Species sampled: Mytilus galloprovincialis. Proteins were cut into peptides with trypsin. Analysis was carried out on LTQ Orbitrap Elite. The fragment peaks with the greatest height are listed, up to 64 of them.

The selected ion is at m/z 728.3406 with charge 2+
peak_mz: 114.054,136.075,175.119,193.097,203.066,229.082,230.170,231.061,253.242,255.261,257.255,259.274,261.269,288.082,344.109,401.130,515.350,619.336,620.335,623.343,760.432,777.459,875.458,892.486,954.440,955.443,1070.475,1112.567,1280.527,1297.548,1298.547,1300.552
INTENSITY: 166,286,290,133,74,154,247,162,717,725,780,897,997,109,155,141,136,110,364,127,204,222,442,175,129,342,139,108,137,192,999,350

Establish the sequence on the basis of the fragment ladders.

Precursor m/z = 728.3406, charge = 2+, neutral mass = 1454.667 Da.

y series (read from the C-terminus; start 19.018, water plus a proton):
y1 175.119: +156.101 = R
y(n) 777.459: +602.340 = unidentified residues
y(n) 892.486: +115.027 = D
y(n) 1112.567: +220.081 = a gap (could be G + Y, in either order)
From the last y ion to the intact peptide (MH+): 343.11 = unidentified residues

b ladder, starting at 1.007 for a proton, read from the N-terminus:
b1 114.054: +113.047 = A with the terminal +42.01
b2 229.082: +115.028 = D
b3 344.109: +115.027 = D
b4 401.130: +57.021 = G

Between the cleavages of b 401.130 and y 892.486, by the precursor mass: 163.07 = Y

What the steps support is (ac)-ADDGYD{602.340}R; they leave the rest open.

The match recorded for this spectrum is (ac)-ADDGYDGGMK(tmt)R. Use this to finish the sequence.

GGMK(tmt) weighs 602.341, for the gap of 602.340.
The whole peptide comes to 1454.666 Da, against 1454.667 measured.

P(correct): 99%
Labelled peaks:
  114.05 b1+
  136.08 Y immonium
  175.12 y1+
  229.08 b2+
  230.17 cleaved tag
  288.08 int. DDG
  344.11 b3+
  401.13 b4+
  515.35 y2-NH3+
  760.43 y5-NH3+
  777.46 y5+
  875.46 y6-NH3+
  892.49 y6+
  1112.57 y8+